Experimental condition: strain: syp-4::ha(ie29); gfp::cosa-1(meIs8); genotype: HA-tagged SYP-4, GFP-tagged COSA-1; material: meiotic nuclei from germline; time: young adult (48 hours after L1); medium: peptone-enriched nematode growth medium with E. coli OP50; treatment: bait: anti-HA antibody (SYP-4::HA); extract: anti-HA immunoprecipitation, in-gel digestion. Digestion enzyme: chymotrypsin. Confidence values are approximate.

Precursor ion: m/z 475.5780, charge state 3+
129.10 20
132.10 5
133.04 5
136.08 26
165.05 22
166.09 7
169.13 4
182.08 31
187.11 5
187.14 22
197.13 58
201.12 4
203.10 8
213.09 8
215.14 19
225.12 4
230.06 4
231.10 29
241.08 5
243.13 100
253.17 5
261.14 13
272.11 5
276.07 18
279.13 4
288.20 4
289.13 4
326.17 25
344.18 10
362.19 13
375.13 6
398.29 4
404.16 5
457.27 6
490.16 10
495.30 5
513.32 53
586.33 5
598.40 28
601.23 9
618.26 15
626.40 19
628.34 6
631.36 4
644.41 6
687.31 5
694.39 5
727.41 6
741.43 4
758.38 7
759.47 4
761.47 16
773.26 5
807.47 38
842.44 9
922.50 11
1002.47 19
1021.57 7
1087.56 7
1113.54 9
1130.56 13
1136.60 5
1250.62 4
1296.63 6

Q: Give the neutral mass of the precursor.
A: The value is 1423.712 Da, the product of (m/z − 1.00728) and 3.

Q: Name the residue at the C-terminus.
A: Tyrosine, Y.

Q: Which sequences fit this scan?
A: KC[+57.0215]DVDIRKDLY
ID confidence: 0.99

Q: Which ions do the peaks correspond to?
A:
182.08,y1+
694.39,y5+
807.47,y6+
922.50,y7+
1021.57,y8+
1136.60,y9+
1296.63,y10+
289.13,b2+
404.16,b3+
618.26,b5+
1130.56,b9+
272.11,b2-NH3+
601.23,b5-NH3+
1113.54,b9-NH3+
375.13,int(C[+57.0215]DV)
398.29,int(IRK)
490.16,int(C[+57.0215]DVD)
513.32,int(DIRK)
133.04,immonium C(cam)
136.08,immonium Y

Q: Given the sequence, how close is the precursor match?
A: From the calculated m/z, 475.5783, an error of -0.5 ppm follows.

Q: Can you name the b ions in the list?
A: b2, b3, b5 and b9.

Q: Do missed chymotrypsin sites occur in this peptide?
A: 1 missed, following L10.

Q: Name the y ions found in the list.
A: y1, y5, y6, y7, y8, y9 and y10.